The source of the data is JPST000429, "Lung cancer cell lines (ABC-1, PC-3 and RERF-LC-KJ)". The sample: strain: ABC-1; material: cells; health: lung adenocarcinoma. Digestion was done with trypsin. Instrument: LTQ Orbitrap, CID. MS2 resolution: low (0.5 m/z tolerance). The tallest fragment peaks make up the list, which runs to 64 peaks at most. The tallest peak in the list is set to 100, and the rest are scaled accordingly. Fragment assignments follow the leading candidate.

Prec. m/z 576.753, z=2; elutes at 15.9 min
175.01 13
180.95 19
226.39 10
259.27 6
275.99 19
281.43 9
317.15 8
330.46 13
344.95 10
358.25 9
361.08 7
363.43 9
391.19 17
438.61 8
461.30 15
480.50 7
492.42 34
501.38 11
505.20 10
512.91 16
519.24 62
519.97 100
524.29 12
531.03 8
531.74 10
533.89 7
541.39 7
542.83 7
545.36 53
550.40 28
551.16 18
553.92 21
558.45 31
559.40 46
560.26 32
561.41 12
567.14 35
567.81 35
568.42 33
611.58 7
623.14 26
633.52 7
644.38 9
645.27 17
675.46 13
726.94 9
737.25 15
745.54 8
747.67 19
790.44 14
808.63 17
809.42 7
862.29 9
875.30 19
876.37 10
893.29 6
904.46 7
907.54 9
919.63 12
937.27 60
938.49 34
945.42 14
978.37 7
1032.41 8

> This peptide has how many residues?
Length: 10 residues.

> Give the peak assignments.
175.01 → y1
317.15 → a3
344.95 → b3
391.19 → y3
492.42 → y4
567.81 → precursor-18^2
623.14 → y5
737.25 → y6
937.27 → y8
978.37 → b9

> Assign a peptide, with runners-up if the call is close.
- SQEANMTESR, probability 0.99

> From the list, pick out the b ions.
b3 and b9.

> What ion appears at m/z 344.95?
m/z 344.95, ion b3, the first 3 residues (SQE), charge 1+.

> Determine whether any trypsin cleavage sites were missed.
None present.